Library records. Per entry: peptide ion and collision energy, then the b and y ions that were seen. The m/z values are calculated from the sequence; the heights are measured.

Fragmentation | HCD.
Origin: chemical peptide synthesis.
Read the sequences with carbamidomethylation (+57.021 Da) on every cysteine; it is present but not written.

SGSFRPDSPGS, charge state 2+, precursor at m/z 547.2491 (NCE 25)
- 106.050 [10] (y1)
- 145.061 [6] (b2)
- 232.093 [6] (b3)
- 260.124 [71] (y3)
- 347.156 [9] (y4)
- 379.161 [1] (b4)
- 417.691 [5] (b8++)
- 466.217 [16] (b9++)
- 475.222 [5] (y9++)
- 494.728 [30] (b10++)
- 503.733 [3] (y10++)
- 535.262 [19] (b5)
- 559.236 [13] (y6)
- 715.337 [17] (y7)
- 747.342 [20] (b7)
- 834.374 [100] (b8)
- 862.405 [8] (y8)
- 931.427 [1] (b9)
- 949.437 [7] (y9)
- 988.448 [13] (b10)
- 1006.459 [1] (y10)

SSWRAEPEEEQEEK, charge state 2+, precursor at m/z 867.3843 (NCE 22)
- 147.113 [26] (y1)
- 276.155 [71] (y2)
- 517.252 [8] (b4)
- 533.257 [28] (y4)
- 662.299 [12] (y5)
- 717.331 [100] (b6)
- 729.810 [11] (b12++)
- 780.352 [9] (y12++)
- 791.342 [28] (y6)
- 794.332 [15] (b13++)
- 943.427 [33] (b8)
- 1017.437 [66] (y8)
- 1072.469 [26] (b9)
- 1201.512 [40] (b10)
- 1329.571 [9] (b11)
- 1458.613 [14] (b12)
- 1587.656 [13] (b13)

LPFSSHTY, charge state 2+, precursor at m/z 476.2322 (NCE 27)
- 182.081 [100] (y1)
- 211.144 [5] (b2)
- 283.129 [9] (y2)
- 385.695 [11] (b7++)
- 419.690 [79] (y7++)
- 420.188 [29] (y3)
- 507.220 [3] (y4)
- 594.252 [12] (y5)
- 669.336 [5] (b6)
- 741.320 [25] (y6)
- 838.373 [17] (y7)

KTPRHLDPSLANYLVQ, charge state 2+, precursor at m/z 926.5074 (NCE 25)
- 147.076 [14] (y1)
- 246.145 [10] (y2)
- 359.229 [2] (y3)
- 522.292 [2] (y4)
- 665.865 [7] (b12++)
- 747.397 [30] (b13++)
- 803.939 [66] (b14++)
- 811.936 [13] (y14++)
- 848.474 [50] (b7)
- 853.473 [100] (b15++)
- 862.460 [5] (y15++)
- 1004.541 [26] (y9)
- 1145.643 [3] (b10)
- 1216.680 [3] (b11)

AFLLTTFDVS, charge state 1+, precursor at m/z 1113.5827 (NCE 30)
- 205.118 [2] (y2)
- 219.113 [49] (b2)
- 332.197 [100] (b3)
- 445.281 [20] (b4)
- 467.214 [2] (y4)
- 546.329 [10] (b5)
- 568.261 [2] (y5)
- 647.376 [4] (b6)
- 669.309 [1] (y6)
- 782.393 [1] (y7)
- 794.445 [1] (b7)
- 895.477 [1] (y8)
- 909.472 [3] (b8)
- 1008.540 [1] (b9)

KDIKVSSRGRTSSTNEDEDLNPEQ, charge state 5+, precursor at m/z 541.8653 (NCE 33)
- 147.076 [64] (y1)
- 244.129 [11] (b2)
- 276.119 [4] (y2)
- 357.213 [3] (b3)
- 373.172 [36] (y3)
- 468.264 [1] (b13+++)
- 485.308 [2] (b4)
- 487.215 [3] (y4)
- 501.946 [3] (b14+++)
- 539.960 [28] (b15+++)
- 582.975 [22] (b16+++)
- 600.299 [1] (y5)
- 621.317 [41] (b17+++)
- 664.331 [18] (b18+++)
- 702.673 [100] (b19+++)
- 740.368 [11] (b20+++)
- 752.416 [2] (b14++)
- 778.382 [12] (b21+++)
- 809.437 [2] (b15++)
- 873.958 [2] (b16++)
- 931.472 [4] (b17++)
- 995.993 [2] (b18++)
- 1053.506 [23] (b19++)
- 1110.049 [4] (b20++)